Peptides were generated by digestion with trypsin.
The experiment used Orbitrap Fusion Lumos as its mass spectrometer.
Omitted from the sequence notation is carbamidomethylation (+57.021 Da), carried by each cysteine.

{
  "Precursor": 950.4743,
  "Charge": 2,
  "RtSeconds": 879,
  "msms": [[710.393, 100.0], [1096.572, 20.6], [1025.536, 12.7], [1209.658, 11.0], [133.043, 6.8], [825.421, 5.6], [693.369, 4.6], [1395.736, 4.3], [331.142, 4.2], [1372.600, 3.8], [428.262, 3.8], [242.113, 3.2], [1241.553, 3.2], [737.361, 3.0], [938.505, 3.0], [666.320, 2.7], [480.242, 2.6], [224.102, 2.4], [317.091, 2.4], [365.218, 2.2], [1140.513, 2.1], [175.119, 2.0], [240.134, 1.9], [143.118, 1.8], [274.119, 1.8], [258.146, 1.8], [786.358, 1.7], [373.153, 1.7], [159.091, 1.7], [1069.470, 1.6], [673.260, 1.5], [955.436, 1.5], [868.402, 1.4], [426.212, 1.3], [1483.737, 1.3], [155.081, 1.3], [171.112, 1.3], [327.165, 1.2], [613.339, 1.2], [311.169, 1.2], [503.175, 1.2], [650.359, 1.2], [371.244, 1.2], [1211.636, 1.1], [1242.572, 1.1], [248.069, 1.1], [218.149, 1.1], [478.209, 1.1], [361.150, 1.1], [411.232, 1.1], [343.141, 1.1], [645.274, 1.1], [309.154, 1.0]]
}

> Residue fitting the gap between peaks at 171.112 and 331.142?
A gap of 160.030 fits cysteine (C) with carbamidomethylation, residue mass 160.031.

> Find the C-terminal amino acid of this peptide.
R, that is, arginine.

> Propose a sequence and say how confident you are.
GLCSSWLASLDPGQGPVR, 99%

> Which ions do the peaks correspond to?
ion	m/z
y7	710.39
y11	1096.57
y10	1025.54
y12	1209.66
Imm-C(cam)	133.04
y8	825.42
y7-NH3	693.37
y13	1395.74
b3	331.14
y4	428.26
y9	938.51
y1	175.12
a2	143.12
int(SW)	274.12
b7-H2O	786.36
Imm-W	159.09
int(PG)	155.08
b2	171.11
y6	613.34
y3	371.24
int(CS)	248.07
int(SSW)	361.15
y4-NH3	411.23
int(SSW-H2O)	343.14

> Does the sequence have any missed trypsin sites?
No, none.

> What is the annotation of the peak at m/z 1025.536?
The annotation at m/z 1025.536 is y10, which stands for the last 10 residues (SLDPGQGPVR), charge 1+.

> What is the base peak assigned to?
Assignment for m/z 710.393: y7, i.e. the last 7 residues (PGQGPVR), charge 1+.

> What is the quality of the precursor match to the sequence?
The error is +1.7 ppm, given a calculated m/z of 950.4727.